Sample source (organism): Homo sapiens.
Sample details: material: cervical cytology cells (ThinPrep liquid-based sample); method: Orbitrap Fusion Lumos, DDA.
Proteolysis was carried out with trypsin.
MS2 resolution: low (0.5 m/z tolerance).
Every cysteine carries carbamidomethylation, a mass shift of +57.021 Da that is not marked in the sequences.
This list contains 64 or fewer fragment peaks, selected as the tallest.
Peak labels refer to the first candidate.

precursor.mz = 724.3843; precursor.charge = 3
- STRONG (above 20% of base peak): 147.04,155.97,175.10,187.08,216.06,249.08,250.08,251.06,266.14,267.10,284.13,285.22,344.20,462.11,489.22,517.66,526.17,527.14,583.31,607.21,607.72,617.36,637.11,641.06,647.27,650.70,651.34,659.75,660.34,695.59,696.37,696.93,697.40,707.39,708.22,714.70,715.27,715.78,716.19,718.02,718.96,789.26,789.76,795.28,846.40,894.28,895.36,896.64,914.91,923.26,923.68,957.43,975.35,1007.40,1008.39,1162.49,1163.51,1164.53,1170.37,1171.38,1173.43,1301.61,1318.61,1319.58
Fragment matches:
175.10 → y1
489.22 → y4
617.36 → y5
894.28 → y7
1007.40 → y8
789.76 → y14++
846.40 → y15++
914.91 → y16++
695.59 → y18+++
216.06 → b2
344.20 → b3
651.34 → b6
708.22 → b7
795.28 → b8
462.11 → b9++
526.17 → b10++
696.37 → b13++
517.66 → b10-NH3++ or b10-H2O++
895.36 → y7 isotope
Rank 1: SKQHLGGSQQLLNYKQEGR, probability 0.99
Formula: C92H151N31O30 | Calculated monoisotopic mass: 2170.1243 Da | Error: +3.1 ppm | Share of listed intensity explained: 27% | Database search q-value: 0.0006 | Source protein: Semenogelin-2 (SEMG2, Q02383) | Position in protein: 96-114 | Taxon: Homo sapiens | Precursor neutral mass: 2170.131 Da